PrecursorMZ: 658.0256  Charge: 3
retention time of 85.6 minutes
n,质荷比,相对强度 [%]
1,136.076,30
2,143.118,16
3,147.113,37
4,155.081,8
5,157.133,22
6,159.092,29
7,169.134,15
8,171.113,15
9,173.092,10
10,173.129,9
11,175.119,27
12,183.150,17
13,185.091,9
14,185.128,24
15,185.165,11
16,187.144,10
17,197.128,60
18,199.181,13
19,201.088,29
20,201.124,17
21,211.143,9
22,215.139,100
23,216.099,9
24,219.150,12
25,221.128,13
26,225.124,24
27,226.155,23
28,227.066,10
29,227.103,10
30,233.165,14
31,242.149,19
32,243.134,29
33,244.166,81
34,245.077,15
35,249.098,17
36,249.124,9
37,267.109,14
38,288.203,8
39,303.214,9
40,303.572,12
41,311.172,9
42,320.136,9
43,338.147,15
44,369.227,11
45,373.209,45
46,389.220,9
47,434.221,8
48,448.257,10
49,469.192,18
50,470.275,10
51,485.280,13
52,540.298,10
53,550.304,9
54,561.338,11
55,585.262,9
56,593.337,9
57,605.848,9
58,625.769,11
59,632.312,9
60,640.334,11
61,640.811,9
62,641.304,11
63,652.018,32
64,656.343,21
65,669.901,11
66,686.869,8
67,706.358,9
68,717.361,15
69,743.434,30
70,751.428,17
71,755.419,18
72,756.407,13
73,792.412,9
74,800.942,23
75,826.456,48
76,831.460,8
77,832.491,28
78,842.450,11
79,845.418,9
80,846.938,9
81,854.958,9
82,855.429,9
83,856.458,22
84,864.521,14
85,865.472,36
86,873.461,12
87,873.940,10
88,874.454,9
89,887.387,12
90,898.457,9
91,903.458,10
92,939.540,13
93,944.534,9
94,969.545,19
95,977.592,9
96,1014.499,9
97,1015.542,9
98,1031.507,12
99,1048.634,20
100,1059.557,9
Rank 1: ELEDFKLQHGTILGFPK, very strong
Modifications: none
Precursor error: +4.3 ppm
Explained intensity: 35%
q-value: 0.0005
Protein match: Glutamate dehydrogenase 1, mitochondrial (GLUD1, P00366)
Neutral mass: 1971.055 Da
Order not shown by the fragments: E1-L2, L7-Q8, G10-I12, G14-F15
Peak labels: 147.113 (y1), 244.166 (y2), 448.257 (y4), 561.338 (y5), 832.491 (y8), 969.545 (y9), 485.280 (y9(2+)), 605.848 (y11(2+)), 669.901 (y12(2+)), 743.434 (y13(2+)), 800.942 (y14(2+)), 865.472 (y15(2+)), 243.134 (b2), 706.358 (b12(2+)), 226.155 (y2-H2O), 540.298 (y10-H2O(2+)), 856.458 (y15-H2O(2+)), 225.124 (b2-H2O), 469.192 (b4-H2O), 640.811 (b11-H2O(2+)), 641.304 (b11-NH3(2+)), 215.139 (a2), 652.018 (prec-H2O(3+))

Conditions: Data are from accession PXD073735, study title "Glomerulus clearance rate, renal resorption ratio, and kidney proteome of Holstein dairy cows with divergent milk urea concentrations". Sample from Bos taurus. Recorded for this sample: strain: German Holstein; material: kidney cortex and medulla; medium: total mixed ration, 15% crude protein. Proteins were digested with trypsin. Mass spectrometer: Q Exactive HF.